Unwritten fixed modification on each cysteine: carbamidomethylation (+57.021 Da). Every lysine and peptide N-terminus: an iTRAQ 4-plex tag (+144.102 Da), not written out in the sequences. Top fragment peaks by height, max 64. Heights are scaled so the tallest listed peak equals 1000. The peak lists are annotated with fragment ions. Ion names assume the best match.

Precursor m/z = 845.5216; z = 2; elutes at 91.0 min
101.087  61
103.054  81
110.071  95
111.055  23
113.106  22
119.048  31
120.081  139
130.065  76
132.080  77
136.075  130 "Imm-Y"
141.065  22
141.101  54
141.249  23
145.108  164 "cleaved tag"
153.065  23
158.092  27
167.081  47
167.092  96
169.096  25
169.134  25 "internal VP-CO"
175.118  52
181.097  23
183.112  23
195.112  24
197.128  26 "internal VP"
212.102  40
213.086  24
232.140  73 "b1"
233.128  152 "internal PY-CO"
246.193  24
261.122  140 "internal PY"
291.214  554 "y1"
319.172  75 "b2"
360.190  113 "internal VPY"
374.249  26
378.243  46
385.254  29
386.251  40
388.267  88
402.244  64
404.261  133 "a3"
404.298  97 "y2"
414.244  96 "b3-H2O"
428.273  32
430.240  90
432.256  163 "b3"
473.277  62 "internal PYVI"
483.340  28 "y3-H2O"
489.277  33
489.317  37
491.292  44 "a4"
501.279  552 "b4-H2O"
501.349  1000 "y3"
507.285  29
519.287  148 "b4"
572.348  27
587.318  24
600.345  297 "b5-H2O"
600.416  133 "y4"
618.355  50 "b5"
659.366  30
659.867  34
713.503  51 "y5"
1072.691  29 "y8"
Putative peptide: SSLSVPYVIVPLK
Match probability: 99%
Formula: C75[13C]6H136N16[15N]2O20; Monoisotopic mass: 1689.0320 Da; Precursor error: -2.0 ppm; Explained intensity: 71%; Bond coverage: 10 of 12; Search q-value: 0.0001; Order not fixed by the main ion series: P6-V8

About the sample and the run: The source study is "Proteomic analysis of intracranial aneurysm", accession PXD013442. The origin of the sample is Homo sapiens. The sample: material: brain vessel tissue; groups in itraq mix: control and three intracranial aneurysm subgroups (pooled). Protease used: trypsin. Fragmentation by HCD; spectra measured on LTQ Orbitrap.